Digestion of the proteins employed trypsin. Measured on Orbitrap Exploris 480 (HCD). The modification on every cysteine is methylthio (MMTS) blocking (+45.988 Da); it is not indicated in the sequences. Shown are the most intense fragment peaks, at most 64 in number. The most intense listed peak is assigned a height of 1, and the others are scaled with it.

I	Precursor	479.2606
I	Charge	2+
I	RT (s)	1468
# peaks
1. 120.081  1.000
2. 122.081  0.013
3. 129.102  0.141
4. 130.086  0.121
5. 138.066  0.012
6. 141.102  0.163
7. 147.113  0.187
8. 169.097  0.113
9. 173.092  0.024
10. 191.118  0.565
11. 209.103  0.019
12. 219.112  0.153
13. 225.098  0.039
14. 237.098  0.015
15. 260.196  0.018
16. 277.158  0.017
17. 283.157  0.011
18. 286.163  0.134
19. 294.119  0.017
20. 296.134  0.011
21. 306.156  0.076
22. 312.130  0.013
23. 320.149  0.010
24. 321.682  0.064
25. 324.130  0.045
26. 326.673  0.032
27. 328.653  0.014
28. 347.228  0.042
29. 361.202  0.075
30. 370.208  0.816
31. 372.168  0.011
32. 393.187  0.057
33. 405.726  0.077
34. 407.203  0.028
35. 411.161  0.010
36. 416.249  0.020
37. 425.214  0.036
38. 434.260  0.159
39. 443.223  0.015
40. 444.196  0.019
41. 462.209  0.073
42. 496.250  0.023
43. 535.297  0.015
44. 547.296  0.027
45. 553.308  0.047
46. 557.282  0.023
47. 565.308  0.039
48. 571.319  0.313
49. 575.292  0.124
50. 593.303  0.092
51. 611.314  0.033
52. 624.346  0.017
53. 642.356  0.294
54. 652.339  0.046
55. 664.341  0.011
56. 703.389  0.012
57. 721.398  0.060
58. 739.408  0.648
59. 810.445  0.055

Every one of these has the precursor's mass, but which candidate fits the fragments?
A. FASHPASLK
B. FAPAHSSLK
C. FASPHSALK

Option B: FAPAHSSLK. The matched b and y ions number 9 for A, 13 for B and 7 for C.

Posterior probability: 99%
Ions assigned:
120.081  imm F
129.102  y1-18
130.086  y1-17
141.102  int AP-28
147.113  y1
169.097  int AP
191.118  a2
209.103  int AH
219.112  b2
225.098  int HS
260.196  y2
277.158  y5-18(2+)
286.163  y5(2+)
294.119  int HSS-18
296.134  int AHS
306.156  int PAH
312.130  int HSS
321.682  y6(2+)
347.228  y3
361.202  y7-18(2+)
370.208  y7(2+)
393.187  int PAHS
405.726  y8(2+)
416.249  y4-18
425.214  int HSSL
434.260  y4
553.308  y5-18
571.319  y5
593.303  int PAHSSL
624.346  y6-18
642.356  y6
721.398  y7-18
739.408  y7
810.445  y8